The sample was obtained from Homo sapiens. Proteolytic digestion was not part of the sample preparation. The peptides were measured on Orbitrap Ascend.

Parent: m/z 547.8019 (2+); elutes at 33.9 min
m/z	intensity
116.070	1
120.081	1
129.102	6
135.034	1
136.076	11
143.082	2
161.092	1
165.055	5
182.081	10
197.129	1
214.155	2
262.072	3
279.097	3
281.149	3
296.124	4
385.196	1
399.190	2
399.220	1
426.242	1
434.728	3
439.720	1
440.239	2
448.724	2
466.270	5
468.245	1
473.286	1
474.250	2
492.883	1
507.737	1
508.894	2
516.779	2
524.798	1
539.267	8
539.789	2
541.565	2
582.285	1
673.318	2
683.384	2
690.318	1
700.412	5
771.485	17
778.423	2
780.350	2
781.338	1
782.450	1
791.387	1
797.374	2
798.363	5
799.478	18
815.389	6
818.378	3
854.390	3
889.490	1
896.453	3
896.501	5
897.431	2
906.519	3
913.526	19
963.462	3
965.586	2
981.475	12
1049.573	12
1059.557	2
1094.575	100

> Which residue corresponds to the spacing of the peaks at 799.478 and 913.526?
The spacing of 114.048 matches asparagine (N), whose residue mass is 114.043.

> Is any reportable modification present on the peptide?
None to report.

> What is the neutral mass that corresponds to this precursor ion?
First m/z − 1.00728, then × 2: 1093.589 Da.

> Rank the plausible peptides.
STKRLNVNY [0.99]

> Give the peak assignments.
{"b8+": 913.526, "b7+": 799.478, "a7+": 771.485, "Y immonium": 136.076, "y1+": 182.081, "b6+": 700.412, "b8-NH3+": 896.501, "y2+": 296.124, "y7+": 906.519, "y2-NH3+": 279.097, "b6-NH3+": 683.384, "y6+": 778.423, "b7-NH3+": 782.450, "y7-NH3+": 889.490, "a2+": 161.092, "b4+": 473.286}

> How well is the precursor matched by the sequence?
Referenced to the computed m/z of 547.8013, the error is +1.1 ppm.

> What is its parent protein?
Caskin-2 (CASKIN2, Q8WXE0), residues 36 to 44.

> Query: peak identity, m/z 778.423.
The signal at m/z 778.423 is annotated y6+: the last 6 residues (RLNVNY), charge 1+.